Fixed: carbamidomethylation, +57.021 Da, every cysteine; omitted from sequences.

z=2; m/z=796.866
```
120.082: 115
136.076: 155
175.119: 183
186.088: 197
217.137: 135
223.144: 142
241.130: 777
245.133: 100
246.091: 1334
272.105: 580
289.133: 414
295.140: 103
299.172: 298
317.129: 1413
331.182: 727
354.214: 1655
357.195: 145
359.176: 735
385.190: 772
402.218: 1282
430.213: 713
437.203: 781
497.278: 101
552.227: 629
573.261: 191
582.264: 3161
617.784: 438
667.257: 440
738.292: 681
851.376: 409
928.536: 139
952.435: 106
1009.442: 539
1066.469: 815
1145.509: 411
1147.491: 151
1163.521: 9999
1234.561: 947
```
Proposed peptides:
* GGMLAPGGTLADDMMR: 99%
Calculated mass: 1591.7157 Da
Share of listed intensity explained: 79%
Bond coverage: 12 of 15
Species: Homo sapiens
Measured neutral mass: 1591.717 Da
Peak identities:
* 1163.521 = y11+
* 582.264 = y11++
* 246.091 = b3+
* 402.218 = a5+
* 1234.561 = y12+
* 1066.469 = y10+
* 437.203 = y3+
* 359.176 = b4+
* 331.182 = a4+
* 430.213 = b5+
* 738.292 = y6+
* 552.227 = y4+
* 1009.442 = y9+
* 667.257 = y5+
* 617.784 = y12++
* 289.133 = y2-NH3+
* 1145.509 = y11-H2O+
* 851.376 = y7+
* 573.261 = y11-H2O++
* 175.119 = y1+
* 217.137 = internal ML-CO
* 952.435 = y8+
* 245.133 = internal ML

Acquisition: The sample comes from Homo sapiens. Precursor fragmentation: HCD.